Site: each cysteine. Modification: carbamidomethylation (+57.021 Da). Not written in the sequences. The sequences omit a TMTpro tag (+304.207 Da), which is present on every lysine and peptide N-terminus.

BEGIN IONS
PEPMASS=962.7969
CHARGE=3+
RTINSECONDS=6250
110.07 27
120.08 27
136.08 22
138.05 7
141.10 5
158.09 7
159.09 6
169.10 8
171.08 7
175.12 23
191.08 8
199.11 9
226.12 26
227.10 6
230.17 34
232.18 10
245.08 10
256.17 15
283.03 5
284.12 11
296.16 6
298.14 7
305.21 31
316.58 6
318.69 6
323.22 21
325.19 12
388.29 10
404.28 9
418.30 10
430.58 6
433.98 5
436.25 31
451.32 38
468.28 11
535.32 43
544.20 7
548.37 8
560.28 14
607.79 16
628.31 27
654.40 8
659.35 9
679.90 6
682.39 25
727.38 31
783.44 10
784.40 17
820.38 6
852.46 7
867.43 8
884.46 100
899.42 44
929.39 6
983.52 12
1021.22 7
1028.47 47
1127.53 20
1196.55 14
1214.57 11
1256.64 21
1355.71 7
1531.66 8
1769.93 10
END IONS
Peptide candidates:
  YCVGDEVSMADVCLVPQVANAER (99%)
Theoretical neutral mass: 2885.3682 Da
Error: +0.2 ppm
Backbone bonds with an ion: 15 of 22
Protein: Maleylacetoacetate isomerase (Gstz1, Q9WVL0)
Organism: Mus musculus
Observed mass: 2885.369 Da
Residues whose order the peaks leave open: M9-D11, C13-L14, P16-Q17, A19-E22
Fragment assignments: 136.08 -> imm Y, 158.09 -> y1-NH3, 175.12 -> y1, 226.12 -> internal PQ, 245.08 -> internal DE, 305.21 -> cleaved tag, 325.19 -> internal VPQ, 468.28 -> b1, 560.28 -> y5, 628.31 -> b2, 659.35 -> y6, 727.38 -> b3, 784.40 -> b4, 867.43 -> y8-NH3, 884.46 -> y8, 899.42 -> b5, 983.52 -> y9, 1028.47 -> b6, 1127.53 -> b7, 1196.55 -> b8-H2O, 1214.57 -> b8, 1256.64 -> y11, 1355.71 -> y12, 1531.66 -> b11

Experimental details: The biological source of the sample is Mus musculus. Sample conditions: material: chondrocytes; extract: total protein (unenriched); fraction: 09. The proteins had been digested by trypsin. The data come from Orbitrap Fusion Lumos.